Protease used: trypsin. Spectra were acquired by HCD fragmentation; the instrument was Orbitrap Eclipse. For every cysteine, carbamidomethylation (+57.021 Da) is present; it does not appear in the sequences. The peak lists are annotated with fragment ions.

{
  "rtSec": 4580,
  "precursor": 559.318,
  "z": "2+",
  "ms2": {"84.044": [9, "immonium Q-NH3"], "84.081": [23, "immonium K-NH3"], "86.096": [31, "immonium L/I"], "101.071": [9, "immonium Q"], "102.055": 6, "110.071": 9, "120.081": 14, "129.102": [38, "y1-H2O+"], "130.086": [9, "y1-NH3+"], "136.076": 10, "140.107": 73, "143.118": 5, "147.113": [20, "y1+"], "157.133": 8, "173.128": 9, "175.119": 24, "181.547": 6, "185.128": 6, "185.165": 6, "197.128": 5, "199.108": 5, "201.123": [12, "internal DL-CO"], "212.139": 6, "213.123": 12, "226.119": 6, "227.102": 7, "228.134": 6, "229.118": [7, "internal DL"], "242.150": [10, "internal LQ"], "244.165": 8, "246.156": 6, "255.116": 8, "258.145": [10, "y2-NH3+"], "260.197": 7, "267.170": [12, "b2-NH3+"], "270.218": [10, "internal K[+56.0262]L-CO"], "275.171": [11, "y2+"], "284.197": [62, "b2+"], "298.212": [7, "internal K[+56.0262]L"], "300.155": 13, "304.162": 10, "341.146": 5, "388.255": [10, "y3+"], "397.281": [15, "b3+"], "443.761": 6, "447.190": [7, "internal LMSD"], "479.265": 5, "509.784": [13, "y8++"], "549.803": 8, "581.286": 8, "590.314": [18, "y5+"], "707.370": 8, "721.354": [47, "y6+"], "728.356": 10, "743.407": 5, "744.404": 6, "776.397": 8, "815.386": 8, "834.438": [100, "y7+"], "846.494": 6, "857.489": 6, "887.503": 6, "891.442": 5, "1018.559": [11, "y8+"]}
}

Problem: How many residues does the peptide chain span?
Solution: 9 amino acid residues.

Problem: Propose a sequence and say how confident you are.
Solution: VK[+56.0262]LMSDLQK
Posterior probability: 90%
Runners-up: nothing close

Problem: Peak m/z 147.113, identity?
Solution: Ion: y1+. m/z: 147.113. Corresponds to the last residue (K), charge 1+.

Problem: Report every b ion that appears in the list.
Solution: b2 and b3.

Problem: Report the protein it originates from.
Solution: Pumilio homolog 3 (PUM3, Q15397, Homo sapiens), residues 156 to 164.

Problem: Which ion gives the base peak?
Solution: The ion y7+ accounts for m/z 834.438: the last 7 residues (LMSDLQK), charge 1+.